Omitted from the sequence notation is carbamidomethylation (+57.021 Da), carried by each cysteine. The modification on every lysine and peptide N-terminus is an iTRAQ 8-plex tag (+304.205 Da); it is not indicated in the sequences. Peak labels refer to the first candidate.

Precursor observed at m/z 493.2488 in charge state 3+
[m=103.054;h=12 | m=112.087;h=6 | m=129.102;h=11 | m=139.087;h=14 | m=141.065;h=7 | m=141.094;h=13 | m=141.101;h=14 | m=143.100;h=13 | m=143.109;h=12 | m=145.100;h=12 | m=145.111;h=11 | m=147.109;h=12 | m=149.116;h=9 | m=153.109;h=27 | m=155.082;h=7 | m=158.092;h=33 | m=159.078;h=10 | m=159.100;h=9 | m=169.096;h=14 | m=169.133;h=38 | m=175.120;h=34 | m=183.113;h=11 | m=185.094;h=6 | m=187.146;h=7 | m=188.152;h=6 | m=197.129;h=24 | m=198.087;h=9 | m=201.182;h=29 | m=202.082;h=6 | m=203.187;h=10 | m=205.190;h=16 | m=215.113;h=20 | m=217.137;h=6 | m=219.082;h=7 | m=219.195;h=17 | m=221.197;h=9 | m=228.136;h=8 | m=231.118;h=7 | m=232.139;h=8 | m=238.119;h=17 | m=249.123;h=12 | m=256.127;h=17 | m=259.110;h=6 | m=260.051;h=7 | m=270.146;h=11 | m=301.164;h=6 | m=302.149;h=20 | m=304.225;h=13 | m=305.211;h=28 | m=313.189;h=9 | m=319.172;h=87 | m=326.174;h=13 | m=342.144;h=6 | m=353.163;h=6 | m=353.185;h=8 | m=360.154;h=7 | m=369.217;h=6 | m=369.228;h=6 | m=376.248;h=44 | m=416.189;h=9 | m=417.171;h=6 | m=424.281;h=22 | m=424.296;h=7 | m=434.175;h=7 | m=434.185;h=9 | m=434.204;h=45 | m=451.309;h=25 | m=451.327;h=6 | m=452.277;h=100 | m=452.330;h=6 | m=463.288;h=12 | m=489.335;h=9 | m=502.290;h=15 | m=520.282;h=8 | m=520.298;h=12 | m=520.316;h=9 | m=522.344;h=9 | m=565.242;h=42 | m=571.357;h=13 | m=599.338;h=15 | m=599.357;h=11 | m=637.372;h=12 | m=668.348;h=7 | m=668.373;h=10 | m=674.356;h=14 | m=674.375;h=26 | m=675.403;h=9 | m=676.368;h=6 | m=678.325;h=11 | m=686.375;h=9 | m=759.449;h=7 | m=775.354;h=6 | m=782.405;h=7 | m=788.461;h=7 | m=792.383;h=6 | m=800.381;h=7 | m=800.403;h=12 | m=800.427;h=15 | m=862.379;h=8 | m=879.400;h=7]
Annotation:
452.28: b1+
319.17: y3+
434.20: y4+
565.24: y5+
175.12: y1+
158.09: y1-NH3+
305.21: whole tag
424.28: a1+
302.15: y3-NH3+
215.11: y2-NH3+
800.43: b4+
571.36: a2+
599.36: b2+
678.33: y6+
668.37: b3-H2O+
686.38: b3+
416.19: y4-H2O+
232.14: y2+
862.38: y8-NH3+
782.41: b4-H2O+
879.40: y8+
112.09: immonium R-NH3
417.17: y4-NH3+
792.38: y7+
775.35: y7-NH3+
301.16: y3-H2O+
Leading candidate: FFSNLMDSGR, firm, 99%
Molecular formula: C58[13C]7H100N17[15N]O19S | Monoisotopic mass: 1476.7338 Da | Backbone bonds with an ion: 9 of 9 | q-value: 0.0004 | Precursor neutral mass: 1476.725 Da | Residues whose order the peaks leave open: none

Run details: This sample is of Felis catus origin. Sample details: time: 7 days post-infection. For digestion, trypsin was used. Acquisition was done on TripleTOF 5600.